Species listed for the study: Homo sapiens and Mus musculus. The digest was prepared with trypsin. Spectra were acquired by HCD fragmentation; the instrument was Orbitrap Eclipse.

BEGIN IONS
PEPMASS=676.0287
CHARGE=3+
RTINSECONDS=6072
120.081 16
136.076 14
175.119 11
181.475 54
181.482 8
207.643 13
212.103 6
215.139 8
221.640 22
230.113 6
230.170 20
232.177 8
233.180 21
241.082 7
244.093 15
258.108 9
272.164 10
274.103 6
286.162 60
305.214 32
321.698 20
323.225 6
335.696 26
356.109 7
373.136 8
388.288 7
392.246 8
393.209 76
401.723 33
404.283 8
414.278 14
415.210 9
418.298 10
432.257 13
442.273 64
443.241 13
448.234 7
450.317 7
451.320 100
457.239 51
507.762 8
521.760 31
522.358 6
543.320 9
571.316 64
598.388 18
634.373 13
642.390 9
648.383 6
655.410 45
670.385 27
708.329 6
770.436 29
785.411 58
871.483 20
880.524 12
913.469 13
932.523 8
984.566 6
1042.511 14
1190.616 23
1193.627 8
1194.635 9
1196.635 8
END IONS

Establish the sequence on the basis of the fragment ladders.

The precursor appears at m/z 676.0287 with charge 3+; its neutral mass is 2025.064 Da.

y series, read from the C-terminus, starting from water plus a proton (19.018):
y1 451.320: +432.302 = K(+304.21)
y2 598.388: +147.068 = F
y3 655.410: +57.022 = G
y4 770.436: +115.026 = D
y5 871.483: +101.047 = T
y6 984.566: +113.083 = L/I
Remainder from the last y ion to MH+: 1041.51 = residues not identified by this step

Start at 1.007 (a proton) and follow the b series from the N-terminus:
b1 442.273: +441.266 = H with the terminal +304.21
b2 571.316: +129.043 = E
b3 670.385: +99.069 = V
b4 785.411: +115.026 = D
b5 913.469: +128.058 = Q
b6 1042.511: +129.042 = E

[TMTpro]-HEVDQELTDGFK[TMTpro] matches; calculated mass 2025.066 Da. Caveat: nothing in these steps tells L from I.

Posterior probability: 0.99
Fragment ions: 120.081 is immonium F; 215.139 is int. LT; 221.640 is b1^2+; 230.113 is int. QE-CO; 244.093 is int. DQ; 258.108 is int. QE; 274.103 is int. TDG; 286.162 is b2^2+; 305.214 is whole tag; 335.696 is b3^2+; 373.136 is int. DQE; 393.209 is b4^2+; 414.278 is a1; 442.273 is b1; 448.234 is b5-H2O^2+; 451.320 is y1; 457.239 is b5^2+; 521.760 is b6^2+; 543.320 is a2; 571.316 is b2; 598.388 is y2; 642.390 is a3; 655.410 is y3; 670.385 is b3; 770.436 is y4; 785.411 is b4; 871.483 is y5; 913.469 is b5; 984.566 is y6; 1042.511 is b6